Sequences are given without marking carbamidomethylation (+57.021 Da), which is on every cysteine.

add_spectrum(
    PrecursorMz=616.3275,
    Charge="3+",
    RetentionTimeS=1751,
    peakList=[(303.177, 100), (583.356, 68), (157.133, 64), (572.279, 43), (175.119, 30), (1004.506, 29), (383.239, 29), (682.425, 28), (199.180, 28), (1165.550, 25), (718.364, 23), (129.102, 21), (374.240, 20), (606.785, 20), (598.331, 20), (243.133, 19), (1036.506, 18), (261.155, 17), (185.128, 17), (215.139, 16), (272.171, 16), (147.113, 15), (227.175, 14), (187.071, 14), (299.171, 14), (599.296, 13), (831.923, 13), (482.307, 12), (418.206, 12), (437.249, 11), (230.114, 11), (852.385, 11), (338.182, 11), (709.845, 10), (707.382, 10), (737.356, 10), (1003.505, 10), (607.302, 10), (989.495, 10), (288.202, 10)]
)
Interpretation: AINIHGTVDDEVTVHVK, 0.99
PTMs: none; Formula: C80H131N23O27; Theoretical neutral mass: 1845.9585 Da; Precursor mass error: +1.2 ppm; Cleavages seen: 10 of 16; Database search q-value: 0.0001; From protein: Obscurin (PSYICH_LOCUS8494, A0A9P0GFX6); Order not fixed by the main ion series: A1-I2, H5-T7, V8-D10, H15-V16
Peak assignments: 129.10 is y1-H2O; 147.11 is y1; 157.13 is a2; 185.13 is b2; 299.17 is b3; 338.18 is int TVH; 383.24 is y3; 437.25 is int VTVH; 482.31 is y4; 583.36 is y5; 682.43 is y6; 707.38 is b7; 709.85 is y13-NH3++; 718.36 is y13++; 831.92 is y15++; 1036.51 is b10; 1165.55 is b11

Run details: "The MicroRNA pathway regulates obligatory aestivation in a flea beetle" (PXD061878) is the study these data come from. Taxon: Psylliodes chrysocephalus. Sample details: material: whole body, adult females (pool of 4). Digestion: trypsin. Acquired on Q Exactive with HCD.